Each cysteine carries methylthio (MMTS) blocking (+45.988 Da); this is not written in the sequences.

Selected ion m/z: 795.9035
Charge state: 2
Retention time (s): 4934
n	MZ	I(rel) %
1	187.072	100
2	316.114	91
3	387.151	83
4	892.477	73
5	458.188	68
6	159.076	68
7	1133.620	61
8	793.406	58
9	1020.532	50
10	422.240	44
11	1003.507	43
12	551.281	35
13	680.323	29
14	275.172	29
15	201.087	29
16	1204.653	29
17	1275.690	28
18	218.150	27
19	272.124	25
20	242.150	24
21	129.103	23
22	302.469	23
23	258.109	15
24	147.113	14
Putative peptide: DAEAALQVLEEFGAK
Assignment confidence: 0.99
Modifications: none
Theoretical neutral mass: 1589.7937 Da
Precursor mass error: -0.8 ppm
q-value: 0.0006
Organism: Caenorhabditis elegans
Measured neutral mass: 1589.792 Da
Order not fixed by the main ion series: D1-A2
Fragment assignments:
y1-H2O: 129.10
y1: 147.11
a2: 159.08
b2: 187.07
internal-AE: 201.09
y2: 218.15
internal-LQ: 242.15
internal-AEA: 272.12
y3: 275.17
b3: 316.11
b4: 387.15
y4: 422.24
b5: 458.19
y5: 551.28
y6: 680.32
y7: 793.41
y8: 892.48
y9-NH3: 1003.51
y9: 1020.53
y10: 1133.62
y11: 1204.65
y12: 1275.69

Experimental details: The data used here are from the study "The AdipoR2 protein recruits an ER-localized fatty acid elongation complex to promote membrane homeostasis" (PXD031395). Organisms in this study: Caenorhabditis elegans and Homo sapiens. Conditions of this sample: material: whole worms; extract: anti-HA immunoprecipitate; method: Q Exactive HF, HCD. For digestion, trypsin was used. Ion dissociation was performed by HCD.